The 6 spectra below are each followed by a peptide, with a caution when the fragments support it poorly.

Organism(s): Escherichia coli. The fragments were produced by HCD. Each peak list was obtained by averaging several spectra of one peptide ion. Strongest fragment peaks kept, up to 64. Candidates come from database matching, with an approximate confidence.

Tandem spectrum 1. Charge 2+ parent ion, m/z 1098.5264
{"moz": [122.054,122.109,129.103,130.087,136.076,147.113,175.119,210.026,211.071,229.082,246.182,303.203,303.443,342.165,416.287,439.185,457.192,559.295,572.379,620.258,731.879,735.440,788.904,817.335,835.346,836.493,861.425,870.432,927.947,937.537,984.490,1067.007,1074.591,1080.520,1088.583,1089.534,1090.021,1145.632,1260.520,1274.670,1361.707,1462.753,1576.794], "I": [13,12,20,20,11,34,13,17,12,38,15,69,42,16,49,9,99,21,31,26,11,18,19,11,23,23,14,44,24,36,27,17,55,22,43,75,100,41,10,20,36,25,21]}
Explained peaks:
| m/z | ion |
|---|---|
| 147.113 | y1 +K |
| 246.182 | y2 +V |
| 303.203 | y3 +G |
| 416.287 | y4 +I |
| 572.379 | y6 +GV |
| 735.440 | y7 +Y |
| 836.493 | y8 +T |
| 937.537 | y9 +T |
| 1074.591 | y10 +H |
| 1145.632 | y11 +A |
| 1274.670 | y12 +E |
| 1361.707 | y13 +S |
| 1462.753 | y14 +T |
| 731.879 | y14^2 |
| 1576.794 | y15 +N |
| 788.904 | y15^2 |
| 870.432 | y16^2 +Y |
| 927.947 | y17^2 +D |
| 984.490 | y18^2 +I |
| 229.082 | b2 +(ac)-AD |
| 342.165 | b3 +I |
| 457.192 | b4 +D |
| 620.258 | b5 +Y |
| 835.346 | b7 +NT |
| 129.103 | y1-H2O |
| 130.087 | y1-NH3 |
| 861.425 | y16-H2O^2 |
| 211.071 | b2-H2O |
| 439.185 | b4-H2O |
| 817.335 | b7-H2O |
| 1089.534 | p-H2O^2 |
| 1090.021 | p-NH3^2 |
| 136.076 | imm Y |
Peptide call: (ac)-ADIDYNTSEAHTTYGVIGVK (0.99)
Calculated monoisotopic mass: 2195.0382 Da; Bonds covered: 17 of 19; Organism: Escherichia coli

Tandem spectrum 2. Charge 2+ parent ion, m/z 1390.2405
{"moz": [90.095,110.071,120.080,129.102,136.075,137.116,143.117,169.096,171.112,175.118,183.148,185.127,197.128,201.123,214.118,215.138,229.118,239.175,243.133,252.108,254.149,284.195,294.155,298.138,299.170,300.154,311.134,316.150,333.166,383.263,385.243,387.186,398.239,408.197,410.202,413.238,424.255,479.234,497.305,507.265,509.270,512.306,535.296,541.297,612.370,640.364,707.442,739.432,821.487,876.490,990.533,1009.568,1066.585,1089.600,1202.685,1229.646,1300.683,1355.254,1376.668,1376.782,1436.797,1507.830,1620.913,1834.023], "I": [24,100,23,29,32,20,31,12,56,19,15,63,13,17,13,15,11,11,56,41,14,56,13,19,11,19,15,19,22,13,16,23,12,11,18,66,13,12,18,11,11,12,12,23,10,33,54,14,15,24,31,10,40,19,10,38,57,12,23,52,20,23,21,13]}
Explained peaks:
| m/z | ion |
|---|---|
| 171.112 | b2 +AV |
| 284.195 | b3 +L |
| 413.238 | b4 +E |
| 512.306 | b5 +V |
| 640.364 | b7 +AG |
| 739.432 | b8 +V |
| 876.490 | b9 +H |
| 990.533 | b10 +N |
| 1089.600 | b11 +V |
| 1202.685 | b12 +L |
| 143.117 | a2 |
| 385.243 | a4 |
| 612.370 | a7 |
| 294.155 | internal GVH |
| 300.154 | internal EVA |
| 398.239 | internal NVLA |
| 408.197 | internal GVHN |
| 424.255 | internal PINV |
| 110.071 | imm H |
| 136.075 | imm Y |
Peptide call: AVLEVAGVHNVLAK(co2)AYGSTNPINVVR(co2) (0.90)
Calculated monoisotopic mass: 2778.4664 Da; Bonds covered: 10 of 25; Organism: Escherichia coli

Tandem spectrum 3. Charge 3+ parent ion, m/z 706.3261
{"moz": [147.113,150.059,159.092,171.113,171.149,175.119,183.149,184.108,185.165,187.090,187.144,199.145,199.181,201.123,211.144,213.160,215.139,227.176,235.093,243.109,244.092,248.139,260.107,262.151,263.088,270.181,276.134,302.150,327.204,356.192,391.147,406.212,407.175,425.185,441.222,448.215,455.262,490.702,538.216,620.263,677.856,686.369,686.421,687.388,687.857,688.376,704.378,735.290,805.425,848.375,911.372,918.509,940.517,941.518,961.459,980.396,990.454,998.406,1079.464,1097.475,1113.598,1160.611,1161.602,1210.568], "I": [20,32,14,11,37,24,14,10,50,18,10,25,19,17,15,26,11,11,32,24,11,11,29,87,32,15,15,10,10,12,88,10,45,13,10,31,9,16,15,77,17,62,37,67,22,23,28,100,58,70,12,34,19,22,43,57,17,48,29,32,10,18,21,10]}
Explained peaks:
| m/z | ion |
|---|---|
| 175.119 | y1 +R |
| 262.151 | y2 +S |
| 448.215 | y4 +AD |
| 620.263 | y6 +GD |
| 735.290 | y7 +D |
| 848.375 | y8 +L |
| 961.459 | y9 +L |
| 213.160 | b2 +VL |
| 185.165 | a2 |
| 244.092 | internal GDA |
Peptide call: VLEHC(cam)IDCSVLLDGDADSR (0.90)
Calculated monoisotopic mass: 2115.9565 Da; Bonds covered: 8 of 18; Organism: Escherichia coli

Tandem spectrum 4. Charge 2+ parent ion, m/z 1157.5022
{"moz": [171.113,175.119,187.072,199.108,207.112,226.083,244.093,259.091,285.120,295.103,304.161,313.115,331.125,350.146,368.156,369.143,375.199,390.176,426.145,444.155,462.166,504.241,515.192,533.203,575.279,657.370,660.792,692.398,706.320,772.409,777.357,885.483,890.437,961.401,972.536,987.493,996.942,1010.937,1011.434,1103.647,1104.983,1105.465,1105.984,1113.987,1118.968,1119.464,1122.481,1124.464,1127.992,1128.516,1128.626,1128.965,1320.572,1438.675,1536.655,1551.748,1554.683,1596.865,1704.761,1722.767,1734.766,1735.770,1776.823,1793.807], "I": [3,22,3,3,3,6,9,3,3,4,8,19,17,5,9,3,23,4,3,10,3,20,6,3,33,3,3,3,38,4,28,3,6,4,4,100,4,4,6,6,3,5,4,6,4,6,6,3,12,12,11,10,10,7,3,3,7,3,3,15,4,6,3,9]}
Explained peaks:
| m/z | ion |
|---|---|
| 175.119 | y1 +R |
| 304.161 | y2 +E |
| 375.199 | y3 +A |
| 504.241 | y4 +E |
| 575.279 | y5 +A |
| 706.320 | y6 +M |
| 777.357 | y7 +A |
| 890.437 | y8 +L |
| 987.493 | y9 +P |
| 244.093 | b2 +EN |
| 331.125 | b3 +S |
| 462.166 | b4 +M |
| 533.203 | b5 +A |
| 226.083 | b2-H2O |
| 313.115 | b3-H2O |
| 444.155 | b4-H2O |
| 515.192 | b5-H2O |
| 171.113 | internal PT-CO |
| 199.108 | internal PT |
Peptide call: ENSMAC(cam)VSFPTCPLAMAEAER (0.99)
Calculated monoisotopic mass: 2312.9898 Da; Bonds covered: 13 of 20; Organism: Escherichia coli

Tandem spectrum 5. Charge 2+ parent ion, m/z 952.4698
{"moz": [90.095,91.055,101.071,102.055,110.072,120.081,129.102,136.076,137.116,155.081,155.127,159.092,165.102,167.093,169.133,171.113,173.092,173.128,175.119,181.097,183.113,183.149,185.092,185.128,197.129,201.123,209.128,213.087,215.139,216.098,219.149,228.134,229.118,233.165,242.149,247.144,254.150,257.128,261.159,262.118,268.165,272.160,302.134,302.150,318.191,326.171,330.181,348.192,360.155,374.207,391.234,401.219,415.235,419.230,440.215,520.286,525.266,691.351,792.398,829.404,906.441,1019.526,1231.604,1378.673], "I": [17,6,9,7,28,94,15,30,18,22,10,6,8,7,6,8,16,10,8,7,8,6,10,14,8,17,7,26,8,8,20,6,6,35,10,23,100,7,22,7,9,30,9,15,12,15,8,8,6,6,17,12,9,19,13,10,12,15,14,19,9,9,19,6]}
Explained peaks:
| m/z | ion |
|---|---|
| 173.092 | b2 +AT |
| 272.160 | b3 +V |
| 155.081 | b2-H2O |
| 254.150 | b3-H2O |
| 326.171 | internal PDL |
| 360.155 | internal FPD |
| 440.215 | internal PDLN |
| 120.081 | imm F |
| 136.076 | imm Y |
Peptide call: ATVF(deam)IFPDLNTGNTTYK(deam) (0.60)

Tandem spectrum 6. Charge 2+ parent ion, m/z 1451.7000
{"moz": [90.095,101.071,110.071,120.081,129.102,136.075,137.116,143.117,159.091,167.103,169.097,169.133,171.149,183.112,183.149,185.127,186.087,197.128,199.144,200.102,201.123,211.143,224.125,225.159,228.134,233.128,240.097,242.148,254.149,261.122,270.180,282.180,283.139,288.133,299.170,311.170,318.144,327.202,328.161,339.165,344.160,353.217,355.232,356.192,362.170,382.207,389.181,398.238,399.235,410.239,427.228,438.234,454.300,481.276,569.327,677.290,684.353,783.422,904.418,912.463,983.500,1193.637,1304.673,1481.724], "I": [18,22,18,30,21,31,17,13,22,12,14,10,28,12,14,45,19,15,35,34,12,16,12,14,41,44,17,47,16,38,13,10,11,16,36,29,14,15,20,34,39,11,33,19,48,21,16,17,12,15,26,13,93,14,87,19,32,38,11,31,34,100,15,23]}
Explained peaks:
| m/z | ion |
|---|---|
| 233.128 | y2 +GR(cit) |
| 199.144 | b2 +VV |
| 270.180 | b3 +A |
| 398.238 | b4 +Q |
| 438.234 | b5-NH3 |
| 171.149 | a2 |
| 101.071 | imm Q |
| 136.075 | imm Y |
| 159.091 | imm W |
Peptide call: VVAQGAPYTWENLC(cam)Q(deam)PLAEVDDVLGR(cit) (0.35); VVAQGAPYTWEN(deam)LC(cam)QPLAEVDDVLGR(cit) (0.20)